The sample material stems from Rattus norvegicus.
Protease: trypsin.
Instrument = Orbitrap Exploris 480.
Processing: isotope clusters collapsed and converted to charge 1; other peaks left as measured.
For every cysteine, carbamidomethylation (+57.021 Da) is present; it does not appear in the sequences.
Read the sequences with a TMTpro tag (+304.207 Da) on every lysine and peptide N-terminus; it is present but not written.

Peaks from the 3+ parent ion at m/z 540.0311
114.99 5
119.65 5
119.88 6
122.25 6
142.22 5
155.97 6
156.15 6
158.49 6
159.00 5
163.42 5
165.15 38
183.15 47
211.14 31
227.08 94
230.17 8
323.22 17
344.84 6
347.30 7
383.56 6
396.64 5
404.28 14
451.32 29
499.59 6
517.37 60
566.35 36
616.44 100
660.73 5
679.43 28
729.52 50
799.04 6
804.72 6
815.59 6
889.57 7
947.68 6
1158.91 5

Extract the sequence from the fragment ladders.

Charge 3+ and m/z 540.0311 put the neutral mass of the precursor at 1617.071 Da.

y ladder as read from the C-terminus, with water plus a proton (19.018) as the base:
y1 451.32: +432.30 = K(+304.21)
y2 566.35: +115.03 = D
y3 679.43: +113.08 = L/I
y5 889.57: +210.14 = a mass that would fit L/I + P
From the last y ion to the whole peptide (MH+): 728.51 = an open gap

b ions in order from the N-terminus, measured from a proton (1.007):
b1 404.28: +403.27 = V with the terminal +304.21
b2 517.37: +113.09 = L/I
b3 616.44: +99.07 = V
b4 729.52: +113.08 = L/I

From these steps alone: VLVL<210.14>LDK. L stands for leucine or isoleucine, which have the same mass.

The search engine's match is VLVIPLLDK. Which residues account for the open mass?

The gap of 210.14 is PL, calculated 210.137.
Peptide mass: 1617.073 Da (calculated).

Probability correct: 0.99
Peak labels:
- y1, 451.32
- y2, 566.35
- y3, 679.43
- y5, 889.57
- b1, 404.28
- b2, 517.37
- b3, 616.44
- b4, 729.52
- int. IP-CO, 183.15
- int. IP, 211.14